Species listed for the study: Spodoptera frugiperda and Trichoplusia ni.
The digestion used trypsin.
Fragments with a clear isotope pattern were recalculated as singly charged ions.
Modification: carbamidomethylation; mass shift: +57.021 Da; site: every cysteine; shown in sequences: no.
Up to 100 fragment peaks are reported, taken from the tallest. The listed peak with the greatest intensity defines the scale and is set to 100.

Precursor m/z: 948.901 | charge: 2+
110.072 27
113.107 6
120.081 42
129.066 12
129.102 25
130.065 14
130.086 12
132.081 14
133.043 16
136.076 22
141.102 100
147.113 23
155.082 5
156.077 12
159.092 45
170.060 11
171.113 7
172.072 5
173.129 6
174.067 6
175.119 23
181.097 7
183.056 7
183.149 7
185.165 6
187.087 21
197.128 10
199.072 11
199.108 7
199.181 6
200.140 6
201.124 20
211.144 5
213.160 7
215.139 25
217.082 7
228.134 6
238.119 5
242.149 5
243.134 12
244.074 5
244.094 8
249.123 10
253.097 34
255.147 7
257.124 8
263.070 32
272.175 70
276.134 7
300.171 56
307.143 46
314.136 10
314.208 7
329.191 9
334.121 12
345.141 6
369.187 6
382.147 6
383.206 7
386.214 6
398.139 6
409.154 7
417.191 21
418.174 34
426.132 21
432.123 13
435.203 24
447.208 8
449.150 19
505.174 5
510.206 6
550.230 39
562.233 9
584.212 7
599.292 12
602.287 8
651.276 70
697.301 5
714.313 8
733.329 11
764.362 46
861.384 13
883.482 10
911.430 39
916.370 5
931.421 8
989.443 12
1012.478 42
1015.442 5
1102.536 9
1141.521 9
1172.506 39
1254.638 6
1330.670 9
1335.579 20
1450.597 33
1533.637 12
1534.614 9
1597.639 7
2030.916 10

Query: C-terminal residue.
K, lysine.

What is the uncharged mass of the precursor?
Multiplying (m/z − 1.00728) by 2 gives a neutral mass of 1895.787 Da.

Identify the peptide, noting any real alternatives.
IWM[Oxidation]DYCTFLTDQCK
Conf.: 0.99

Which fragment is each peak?
ion	m/z
y1+	147.11
y2+	307.14
y3+	435.20
y4+	550.23
y5+	651.28
y6+	764.36
y7+	911.43
y8+	1012.48
y9+	1172.51
y10+	1335.58
y11+	1450.60
y12+	1597.64
b2+	300.17
b3+	447.21
b4+	562.23
y1-H2O+	129.10
y1-NH3+	130.09
y3-H2O+	417.19
y3-NH3+	418.17
y12-CH4SO+	1533.64
b3-CH4SO+	383.21
a2+	272.18
internal-LT-H2O	197.13
internal-TD-H2O	199.07
internal-LT	215.14
internal-TD	217.08
internal-DQ	244.09
internal-TF	249.12
internal-M[Oxidation]D	263.07
internal-WM[Oxidation]	334.12
internal-TDQ	345.14
internal-CTF	409.15
internal-M[Oxidation]DY	426.13
internal-WM[Oxidation]D	449.15
internal-TDQC	505.17
immonium F	120.08
immonium C(cam)	133.04
immonium Y	136.08
immonium W	159.09

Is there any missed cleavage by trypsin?
No missed sites.

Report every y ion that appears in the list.
y1, y2, y3, y4, y5, y6, y7, y8, y9, y10, y11 and y12.

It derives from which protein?
Pre-mRNA-splicing factor SYF1 (LOC118273730, A0A2H1X083, Spodoptera frugiperda), residues 108 to 121 (not unique: other genes encoding it, 1).